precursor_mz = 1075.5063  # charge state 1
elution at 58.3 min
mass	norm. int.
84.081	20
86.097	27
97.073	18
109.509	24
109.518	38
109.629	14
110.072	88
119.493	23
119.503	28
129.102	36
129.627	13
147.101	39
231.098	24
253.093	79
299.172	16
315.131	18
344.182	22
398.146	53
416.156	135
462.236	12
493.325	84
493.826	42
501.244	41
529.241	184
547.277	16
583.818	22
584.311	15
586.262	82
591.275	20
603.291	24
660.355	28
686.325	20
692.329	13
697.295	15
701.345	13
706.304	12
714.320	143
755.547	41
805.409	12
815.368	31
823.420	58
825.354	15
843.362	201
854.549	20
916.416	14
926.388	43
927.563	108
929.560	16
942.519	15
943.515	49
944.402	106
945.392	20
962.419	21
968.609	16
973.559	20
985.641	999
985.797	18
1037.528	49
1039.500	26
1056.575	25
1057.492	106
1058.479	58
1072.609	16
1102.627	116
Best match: HDYLGQETL
Match probability: 99%
Modified residues: none | Chemical formula: C47H70N12O17 | Theoretical neutral mass: 1074.4982 Da | Precursor mass error: +0.8 ppm | Bond coverage: 7 of 8 | Source protein: Frizzled-6 (FZD6, O60353) | Neutral mass: 1074.499 Da
Marked peaks:
547.28: y5
660.36: y6
823.42: y7
253.09: b2
416.16: b3
529.24: b4
586.26: b5
714.32: b6
843.36: b7
944.40: b8
344.18: y3-H2O
805.41: y7-H2O
697.30: b6-NH3
825.35: b7-H2O
501.24: a4
686.33: a6
815.37: a7
916.42: a8
1057.49: prec-H2O
1058.48: prec-NH3
299.17: int(LGQ)
315.13: int(GQE)
462.24: int(YLGQ)
86.10: Imm-L/I
110.07: Imm-H

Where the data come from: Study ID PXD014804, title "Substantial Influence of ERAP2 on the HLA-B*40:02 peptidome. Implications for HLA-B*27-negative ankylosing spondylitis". Biological source: Homo sapiens. Recorded for this sample: strain: HMy2.C1R transfected with HLA-B*40:02; material: B lymphoblastoid cells; extract: HLA class I-bound peptides (W6/32 immunoaffinity, acid elution). There was no protease digestion in this experiment. MS instrument: Q Exactive | fragmentation: HCD.